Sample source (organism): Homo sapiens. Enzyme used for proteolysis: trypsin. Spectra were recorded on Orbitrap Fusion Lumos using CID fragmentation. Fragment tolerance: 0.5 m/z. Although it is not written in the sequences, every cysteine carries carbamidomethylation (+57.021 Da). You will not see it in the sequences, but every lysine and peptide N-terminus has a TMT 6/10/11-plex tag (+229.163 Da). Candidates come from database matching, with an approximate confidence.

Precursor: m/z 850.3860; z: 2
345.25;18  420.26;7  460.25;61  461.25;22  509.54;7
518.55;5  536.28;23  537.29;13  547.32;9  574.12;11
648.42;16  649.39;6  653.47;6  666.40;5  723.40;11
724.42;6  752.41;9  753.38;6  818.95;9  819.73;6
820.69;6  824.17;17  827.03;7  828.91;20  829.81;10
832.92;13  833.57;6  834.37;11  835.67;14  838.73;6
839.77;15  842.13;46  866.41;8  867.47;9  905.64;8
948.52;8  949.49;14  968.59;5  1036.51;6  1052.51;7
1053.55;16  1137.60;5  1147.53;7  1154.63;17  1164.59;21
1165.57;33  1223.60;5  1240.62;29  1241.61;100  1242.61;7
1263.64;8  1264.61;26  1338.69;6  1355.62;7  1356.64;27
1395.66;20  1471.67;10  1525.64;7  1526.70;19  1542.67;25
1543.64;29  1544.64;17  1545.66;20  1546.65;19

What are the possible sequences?
DDSTWNSEVMMR (confidence 99%)

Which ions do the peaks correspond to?
345.25 is b1; 420.26 is y3-NH3; 460.25 is b2; 461.25 is b2 13C; 536.28 is y4; 547.32 is b3; 648.42 is b4; 649.39 is b4 13C; 752.41 is y6; 834.37 is b5; 866.41 is y7; 948.52 is b6; 1052.51 is y8; 1147.53 is b8-NH3; 1164.59 is b8; 1223.60 is y10-NH3; 1240.62 is y10; 1263.64 is b9; 1338.69 is y11-NH3; 1355.62 is y11; 1525.64 is b11

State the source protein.
Sp110 nuclear body protein (SP110, Q9HB58), residues 400 to 411.

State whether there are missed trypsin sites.
Missed cleavages: none.

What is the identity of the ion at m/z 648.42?
Identity of m/z 648.42: b4 - the first 4 residues (DDST), charge 1+.